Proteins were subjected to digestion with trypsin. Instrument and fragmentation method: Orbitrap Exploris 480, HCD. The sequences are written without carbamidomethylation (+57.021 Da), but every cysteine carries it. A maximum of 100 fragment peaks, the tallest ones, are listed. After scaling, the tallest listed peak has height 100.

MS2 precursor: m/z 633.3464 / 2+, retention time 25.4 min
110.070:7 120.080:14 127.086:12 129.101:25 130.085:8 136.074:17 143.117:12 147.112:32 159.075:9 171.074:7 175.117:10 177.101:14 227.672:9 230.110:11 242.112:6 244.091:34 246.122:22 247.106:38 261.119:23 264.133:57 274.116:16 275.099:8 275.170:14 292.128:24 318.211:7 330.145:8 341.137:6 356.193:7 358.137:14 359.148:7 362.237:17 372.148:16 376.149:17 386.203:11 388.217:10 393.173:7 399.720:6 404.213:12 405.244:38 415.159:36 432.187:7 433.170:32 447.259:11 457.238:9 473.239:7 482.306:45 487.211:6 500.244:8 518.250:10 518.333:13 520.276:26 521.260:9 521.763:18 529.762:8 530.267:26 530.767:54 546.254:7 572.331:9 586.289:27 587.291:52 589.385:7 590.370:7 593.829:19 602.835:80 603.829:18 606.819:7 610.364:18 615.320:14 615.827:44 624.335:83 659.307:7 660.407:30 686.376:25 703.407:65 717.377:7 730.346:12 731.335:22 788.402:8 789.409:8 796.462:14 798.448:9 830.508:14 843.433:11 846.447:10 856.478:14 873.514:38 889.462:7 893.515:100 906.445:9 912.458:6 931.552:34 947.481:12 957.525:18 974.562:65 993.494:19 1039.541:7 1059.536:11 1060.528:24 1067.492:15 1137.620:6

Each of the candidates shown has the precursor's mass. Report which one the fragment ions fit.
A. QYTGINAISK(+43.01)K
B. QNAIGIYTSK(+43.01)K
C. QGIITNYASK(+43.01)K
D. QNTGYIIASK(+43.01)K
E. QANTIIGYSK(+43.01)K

It is A, QYTGINAISK(+43.01)K. b and y ions matched in the spectrum: 10 for A, 4 for B, 4 for C, 4 for D and 4 for E.

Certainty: 0.90
Interpreted peaks: 129.101 y1-H2O, 130.085 y1-NH3, 136.074 Y immonium, 147.112 y1, 264.133 a2, 274.116 b2-H2O, 275.099 b2-NH3, 292.128 b2, 318.211 y2, 356.193 internal GINA, 376.149 b3-NH3, 386.203 internal TGIN, 388.217 y3-NH3, 393.173 b3, 405.244 y3, 432.187 b4-H2O, 433.170 b4-NH3, 518.333 y4, 546.254 b5-NH3, 572.331 y5-NH3, 624.335 parent-H2O 2+, 659.307 b6-H2O, 686.376 y6-NH3, 703.407 y6, 730.346 b7-H2O, 731.335 b7-NH3, 843.433 b8-H2O, 856.478 y8-NH3, 873.514 y8, 957.525 y9-NH3, 974.562 y9, 1137.620 y10